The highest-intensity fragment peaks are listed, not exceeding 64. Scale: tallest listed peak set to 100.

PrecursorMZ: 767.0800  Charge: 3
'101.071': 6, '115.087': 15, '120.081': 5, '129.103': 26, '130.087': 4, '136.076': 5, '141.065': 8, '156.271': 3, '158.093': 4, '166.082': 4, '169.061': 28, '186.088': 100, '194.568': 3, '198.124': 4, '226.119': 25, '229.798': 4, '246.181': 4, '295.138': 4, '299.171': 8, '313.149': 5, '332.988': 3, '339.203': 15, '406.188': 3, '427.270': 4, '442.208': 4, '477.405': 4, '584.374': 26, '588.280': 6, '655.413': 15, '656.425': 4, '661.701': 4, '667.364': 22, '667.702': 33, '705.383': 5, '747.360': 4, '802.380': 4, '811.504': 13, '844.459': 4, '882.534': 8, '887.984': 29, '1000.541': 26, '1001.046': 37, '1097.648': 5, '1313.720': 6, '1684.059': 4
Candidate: ANLPQ[Deamidated]SFQVDTSKAGVAPLQVK (confidence 90%) or ANLPQSFQVDTSKAGVAPLQVK at M+1 (confidence 5%)
The 1 Da shift has two readings: isotope or deamidation.
Elemental formula: C102H167N27O33
Theoretical neutral mass: 2298.2220 Da
Matched intensity: 63%
Bonds covered: 11 of 21
Taxon: Homo sapiens
Neutral mass: 2298.218 Da
Order not fixed by the main ion series: A1-N2, P4-Q5, F7-V9, D10-T11, S12-K13, G15-V16, P18-Q20, V21-K22
Annotation under the best match: 246.181 -> y2, 584.374 -> y5, 655.413 -> y6, 811.504 -> y8, 882.534 -> y9, 1097.648 -> y11, 1313.720 -> y13, 844.459 -> y16^2, 887.984 -> y17^2, 1001.046 -> y19^2, 705.383 -> y20^3, 186.088 -> b2, 299.171 -> b3, 129.103 -> y1-H2O, 130.087 -> y1-NH3, 169.061 -> b2-NH3, 158.093 -> a2, 339.203 -> int. PLQ, 101.071 -> imm(Q), 120.081 -> imm(F)

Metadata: The sample was sourced from Homo sapiens. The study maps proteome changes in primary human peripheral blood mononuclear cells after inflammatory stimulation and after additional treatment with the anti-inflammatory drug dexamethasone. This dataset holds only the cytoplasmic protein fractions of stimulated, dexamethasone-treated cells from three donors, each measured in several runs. Conditions of this sample: material: peripheral blood mononuclear cells; treatment: inflammatory stimulation plus dexamethasone; extract: cytoplasmic proteins. The peptides come from proteins digested with trypsin. Acquired with HCD fragmentation.